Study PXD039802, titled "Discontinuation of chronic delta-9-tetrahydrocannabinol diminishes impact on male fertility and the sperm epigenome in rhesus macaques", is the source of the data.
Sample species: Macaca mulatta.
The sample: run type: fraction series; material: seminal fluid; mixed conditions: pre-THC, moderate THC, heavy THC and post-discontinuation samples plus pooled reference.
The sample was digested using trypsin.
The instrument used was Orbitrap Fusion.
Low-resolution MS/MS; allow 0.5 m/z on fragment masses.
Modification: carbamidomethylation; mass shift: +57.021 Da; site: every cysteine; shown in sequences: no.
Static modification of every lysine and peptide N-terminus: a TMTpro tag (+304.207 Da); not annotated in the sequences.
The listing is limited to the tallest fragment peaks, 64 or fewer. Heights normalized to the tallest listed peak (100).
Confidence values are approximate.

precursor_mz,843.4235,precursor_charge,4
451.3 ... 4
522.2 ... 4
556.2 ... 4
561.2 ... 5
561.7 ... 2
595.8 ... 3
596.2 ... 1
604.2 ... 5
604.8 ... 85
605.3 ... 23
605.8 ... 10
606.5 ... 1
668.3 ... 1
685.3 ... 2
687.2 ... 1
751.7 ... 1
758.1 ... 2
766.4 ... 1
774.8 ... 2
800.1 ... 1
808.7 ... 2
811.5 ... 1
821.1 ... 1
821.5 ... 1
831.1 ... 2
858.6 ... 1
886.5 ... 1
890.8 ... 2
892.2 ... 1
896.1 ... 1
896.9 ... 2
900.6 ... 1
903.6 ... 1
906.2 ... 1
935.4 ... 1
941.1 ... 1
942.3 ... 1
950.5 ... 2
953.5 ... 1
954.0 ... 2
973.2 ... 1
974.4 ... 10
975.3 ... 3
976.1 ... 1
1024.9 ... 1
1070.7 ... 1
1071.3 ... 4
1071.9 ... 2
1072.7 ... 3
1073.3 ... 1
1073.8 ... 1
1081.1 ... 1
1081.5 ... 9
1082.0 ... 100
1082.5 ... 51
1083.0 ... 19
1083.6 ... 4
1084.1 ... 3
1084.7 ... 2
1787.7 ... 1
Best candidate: AYEATLEKCCAAADPHECYAK
Conf.: 99%
Theoretical neutral mass: 3369.6614 Da
Precursor error: +1.0 ppm
Intensity explained: 65%
Backbone bonds with an ion: 7 of 20
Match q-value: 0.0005
Measured neutral mass: 3369.665 Da
Stretches of unproven order: A1-E7, K8-D14, E17-C18
Fragment annotation: 451.3 [y(1)] | 522.2 [y(2)] | 685.3 [y(3)] | 974.4 [y(5)] | 556.2 [y(6) 2+] | 604.8 [y(7) 2+] | 1082.5 [b(7)] | 1082.0 [b(14) 2+] | 595.8 [y(7)-H2O 2+] | 975.3 [y(5) 13C]